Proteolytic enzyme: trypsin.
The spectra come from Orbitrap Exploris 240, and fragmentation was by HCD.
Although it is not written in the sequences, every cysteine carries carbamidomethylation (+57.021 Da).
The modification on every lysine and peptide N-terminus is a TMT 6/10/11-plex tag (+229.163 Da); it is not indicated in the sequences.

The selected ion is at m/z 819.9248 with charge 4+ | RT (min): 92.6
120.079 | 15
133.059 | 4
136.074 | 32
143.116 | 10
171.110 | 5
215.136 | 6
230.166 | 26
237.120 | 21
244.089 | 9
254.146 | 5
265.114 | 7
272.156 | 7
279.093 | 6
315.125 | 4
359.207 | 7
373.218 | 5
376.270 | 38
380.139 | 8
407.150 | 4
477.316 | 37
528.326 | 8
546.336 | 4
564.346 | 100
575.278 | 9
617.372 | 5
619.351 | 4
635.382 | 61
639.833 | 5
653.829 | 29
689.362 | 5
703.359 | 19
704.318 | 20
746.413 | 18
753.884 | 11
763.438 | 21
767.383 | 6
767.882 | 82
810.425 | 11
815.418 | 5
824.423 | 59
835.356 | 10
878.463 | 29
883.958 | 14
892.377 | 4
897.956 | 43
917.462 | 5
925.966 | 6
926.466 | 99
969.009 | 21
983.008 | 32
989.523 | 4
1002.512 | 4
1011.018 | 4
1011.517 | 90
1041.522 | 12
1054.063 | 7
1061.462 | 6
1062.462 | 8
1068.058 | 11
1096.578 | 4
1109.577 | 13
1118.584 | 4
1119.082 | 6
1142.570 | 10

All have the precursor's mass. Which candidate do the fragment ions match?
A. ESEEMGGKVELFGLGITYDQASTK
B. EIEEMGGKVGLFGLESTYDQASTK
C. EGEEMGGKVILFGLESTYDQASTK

Answer: A (ESEEMGGKVELFGLGITYDQASTK). Count of matched b and y ions: 22 for A, 11 for B and 11 for C.

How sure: very high
Fragment matches: 376.270 y1+ | 477.316 y2+ | 564.346 y3+ | 635.382 y4+ | 763.438 y5+ | 878.463 y6+ | 1041.522 y7+ | 1142.570 y8+ | 359.207 b1+ | 575.278 b3+ | 704.318 b4+ | 835.356 b5+ | 892.377 b6+ | 653.829 b8++ | 703.359 b9++ | 767.882 b10++ | 824.423 b11++ | 897.956 b12++ | 926.466 b13++ | 983.008 b14++ | 1011.517 b15++ | 1068.058 b16++ | 1118.584 b17++ | 546.336 y3-H2O+ | 617.372 y4-H2O+ | 746.413 y5-NH3+ | 373.218 y5-H2O++ | 815.418 b11-H2O++ | 917.462 b13-H2O++ | 1002.512 b15-H2O++ | 1109.577 b17-H2O++ | 143.116 int GL-CO | 171.110 int GL | 215.136 int IT | 237.120 int TY-CO | 244.089 int DQ | 254.146 int GIT-H2O | 265.114 int TY | 272.156 int GIT | 279.093 int YD | 315.125 int DQA | 380.139 int TYD | 407.150 int YDQ | 120.079 Imm-F | 136.074 Imm-Y | 230.166 tag ion | 1119.082 b17++ iso1